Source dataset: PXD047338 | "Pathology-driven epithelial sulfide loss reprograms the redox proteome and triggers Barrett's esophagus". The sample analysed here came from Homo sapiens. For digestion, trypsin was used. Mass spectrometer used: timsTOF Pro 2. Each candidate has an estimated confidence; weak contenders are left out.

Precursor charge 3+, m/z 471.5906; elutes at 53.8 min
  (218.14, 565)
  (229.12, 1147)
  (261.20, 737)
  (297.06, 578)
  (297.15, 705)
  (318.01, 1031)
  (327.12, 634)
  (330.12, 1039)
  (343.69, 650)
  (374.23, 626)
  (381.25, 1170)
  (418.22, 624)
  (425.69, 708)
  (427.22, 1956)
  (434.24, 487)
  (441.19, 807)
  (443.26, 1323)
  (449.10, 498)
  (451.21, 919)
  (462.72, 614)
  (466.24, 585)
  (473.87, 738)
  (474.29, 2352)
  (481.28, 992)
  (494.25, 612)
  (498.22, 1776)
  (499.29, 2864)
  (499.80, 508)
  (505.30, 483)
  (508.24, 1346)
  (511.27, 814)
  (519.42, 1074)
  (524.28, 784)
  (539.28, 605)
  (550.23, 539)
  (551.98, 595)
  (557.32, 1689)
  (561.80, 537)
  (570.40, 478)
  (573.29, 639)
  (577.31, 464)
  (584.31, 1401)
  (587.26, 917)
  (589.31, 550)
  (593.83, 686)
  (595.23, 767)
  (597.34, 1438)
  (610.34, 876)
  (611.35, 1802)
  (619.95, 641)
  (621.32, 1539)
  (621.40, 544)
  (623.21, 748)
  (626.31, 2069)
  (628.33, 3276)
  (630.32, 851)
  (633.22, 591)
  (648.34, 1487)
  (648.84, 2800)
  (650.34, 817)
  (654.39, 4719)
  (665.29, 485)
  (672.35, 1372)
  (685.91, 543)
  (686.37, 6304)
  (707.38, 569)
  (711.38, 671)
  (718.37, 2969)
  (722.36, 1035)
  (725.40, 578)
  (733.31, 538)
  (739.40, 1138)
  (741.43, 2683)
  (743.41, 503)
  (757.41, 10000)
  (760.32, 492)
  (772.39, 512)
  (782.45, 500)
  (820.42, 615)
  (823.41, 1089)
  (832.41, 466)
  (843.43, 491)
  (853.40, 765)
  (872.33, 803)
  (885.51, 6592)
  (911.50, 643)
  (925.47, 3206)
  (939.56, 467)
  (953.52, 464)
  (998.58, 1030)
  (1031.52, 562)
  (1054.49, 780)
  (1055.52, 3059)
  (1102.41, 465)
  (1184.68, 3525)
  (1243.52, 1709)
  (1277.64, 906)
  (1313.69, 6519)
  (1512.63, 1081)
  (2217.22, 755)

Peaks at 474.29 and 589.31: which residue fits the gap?
With a residue mass of 115.03, aspartate (D) matches the gap of 115.02.

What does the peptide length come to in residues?
13 amino acid residues.

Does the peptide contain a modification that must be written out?
No, none to report.

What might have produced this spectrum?
VEGEIKAPDVDIK (confident, 99%)

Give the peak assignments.
343.69,y6++
434.24,y8-H2O++
443.26,y8++
474.29,y4
499.80,y9++
584.31,y11-NH3++
589.31,y5
648.34,y12-H2O++
648.84,y12-NH3++
686.37,y6
739.40,y7-H2O
757.41,y7
885.51,y8
998.58,y9
1184.68,y11
1313.69,y12